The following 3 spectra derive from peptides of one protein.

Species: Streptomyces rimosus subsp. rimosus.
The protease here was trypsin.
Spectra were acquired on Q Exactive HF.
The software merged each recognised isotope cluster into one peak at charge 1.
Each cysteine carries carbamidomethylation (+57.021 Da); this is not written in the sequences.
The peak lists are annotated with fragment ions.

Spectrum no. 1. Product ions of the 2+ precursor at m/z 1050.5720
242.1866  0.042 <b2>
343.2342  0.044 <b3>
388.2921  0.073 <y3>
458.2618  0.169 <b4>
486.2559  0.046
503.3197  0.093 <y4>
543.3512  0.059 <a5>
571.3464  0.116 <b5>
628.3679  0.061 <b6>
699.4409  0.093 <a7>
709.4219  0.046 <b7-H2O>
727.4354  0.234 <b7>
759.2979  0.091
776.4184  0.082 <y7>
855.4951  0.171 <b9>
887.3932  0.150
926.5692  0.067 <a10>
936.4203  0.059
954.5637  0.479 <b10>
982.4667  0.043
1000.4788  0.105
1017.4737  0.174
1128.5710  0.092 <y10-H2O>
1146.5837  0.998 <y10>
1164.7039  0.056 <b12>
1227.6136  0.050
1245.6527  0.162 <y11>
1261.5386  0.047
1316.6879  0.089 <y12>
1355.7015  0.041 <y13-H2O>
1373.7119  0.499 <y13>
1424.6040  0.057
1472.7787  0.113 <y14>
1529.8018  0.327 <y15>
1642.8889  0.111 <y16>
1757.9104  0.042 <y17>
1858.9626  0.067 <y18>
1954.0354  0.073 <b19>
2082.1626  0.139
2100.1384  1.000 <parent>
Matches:
  KLTDLGVGAVPICGTDDKLK (confident, 99%)

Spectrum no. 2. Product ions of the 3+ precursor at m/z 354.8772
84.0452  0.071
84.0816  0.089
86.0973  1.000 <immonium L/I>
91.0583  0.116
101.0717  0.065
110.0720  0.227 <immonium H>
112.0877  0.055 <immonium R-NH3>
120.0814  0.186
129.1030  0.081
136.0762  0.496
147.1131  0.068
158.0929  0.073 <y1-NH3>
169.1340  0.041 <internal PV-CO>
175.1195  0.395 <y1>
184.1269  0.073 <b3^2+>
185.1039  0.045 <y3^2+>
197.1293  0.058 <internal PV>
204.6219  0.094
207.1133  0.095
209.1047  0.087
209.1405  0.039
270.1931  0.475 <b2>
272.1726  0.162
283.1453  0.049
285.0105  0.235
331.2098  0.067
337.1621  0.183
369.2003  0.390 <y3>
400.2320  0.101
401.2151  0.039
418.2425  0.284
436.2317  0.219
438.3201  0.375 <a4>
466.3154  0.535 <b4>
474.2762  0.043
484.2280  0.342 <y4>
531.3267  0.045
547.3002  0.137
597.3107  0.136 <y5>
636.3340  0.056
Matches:
  RLPVIDGHR (confident, 99%)

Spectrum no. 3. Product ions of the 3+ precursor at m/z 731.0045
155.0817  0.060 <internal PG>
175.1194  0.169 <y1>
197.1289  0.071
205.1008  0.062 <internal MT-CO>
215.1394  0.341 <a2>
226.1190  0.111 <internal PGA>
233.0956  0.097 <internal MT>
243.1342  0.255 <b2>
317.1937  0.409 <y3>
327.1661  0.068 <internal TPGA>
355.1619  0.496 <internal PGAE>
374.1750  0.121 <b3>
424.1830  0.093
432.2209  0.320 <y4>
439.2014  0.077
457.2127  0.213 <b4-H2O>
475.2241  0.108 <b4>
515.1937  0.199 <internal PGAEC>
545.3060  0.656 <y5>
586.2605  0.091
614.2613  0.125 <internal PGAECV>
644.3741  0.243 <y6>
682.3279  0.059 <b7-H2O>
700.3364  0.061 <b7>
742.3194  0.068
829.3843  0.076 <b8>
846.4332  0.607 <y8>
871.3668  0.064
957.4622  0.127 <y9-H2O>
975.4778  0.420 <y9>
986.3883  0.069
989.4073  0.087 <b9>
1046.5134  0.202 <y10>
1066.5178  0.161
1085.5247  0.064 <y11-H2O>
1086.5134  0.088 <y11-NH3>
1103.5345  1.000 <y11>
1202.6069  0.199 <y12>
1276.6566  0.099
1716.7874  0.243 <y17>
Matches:
  EIMTPGAECVGAEDSVLDAAR (confident, 99%)

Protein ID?
Hypoxic response protein 1 (hrp1, A0ABY3YTF8).

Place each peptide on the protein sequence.
EIMTPGAECVGAEDSVLDAAR (6-26), KLTDLGVGAVPICGTDDKLK (27-46), RLPVIDGHR (101-109).

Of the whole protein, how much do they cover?
The sequence coverage is 50 of 138 residues, equal to 36%.